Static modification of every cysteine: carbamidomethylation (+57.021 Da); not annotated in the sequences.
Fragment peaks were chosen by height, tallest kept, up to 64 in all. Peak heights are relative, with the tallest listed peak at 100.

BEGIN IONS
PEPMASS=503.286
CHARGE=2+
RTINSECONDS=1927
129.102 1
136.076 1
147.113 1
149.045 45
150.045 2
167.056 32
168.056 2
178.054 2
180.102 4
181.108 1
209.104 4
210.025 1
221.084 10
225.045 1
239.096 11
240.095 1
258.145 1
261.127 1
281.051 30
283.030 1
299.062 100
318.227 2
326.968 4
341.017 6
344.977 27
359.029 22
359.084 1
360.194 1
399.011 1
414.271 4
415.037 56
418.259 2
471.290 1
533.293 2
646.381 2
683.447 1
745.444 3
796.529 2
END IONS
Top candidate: LM[+15.9949]VLSGELK (0.90)
Mods: oxidation on M2
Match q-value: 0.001
Observed mass: 1004.557 Da
Order not fixed by the main ion series: L1-M2, S5-L8
Explained peaks:
m/z 129.10: y1-H2O
m/z 147.11: y1
m/z 258.15: y5-H2O 2+
m/z 261.13: b2
m/z 360.19: b3
m/z 471.29: precursor-CH4SO 2+
m/z 533.29: y5
m/z 646.38: y6
m/z 745.44: y7

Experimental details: The proteins were cleaved with trypsin. Instrument = LTQ Orbitrap Elite; fragmentation = HCD.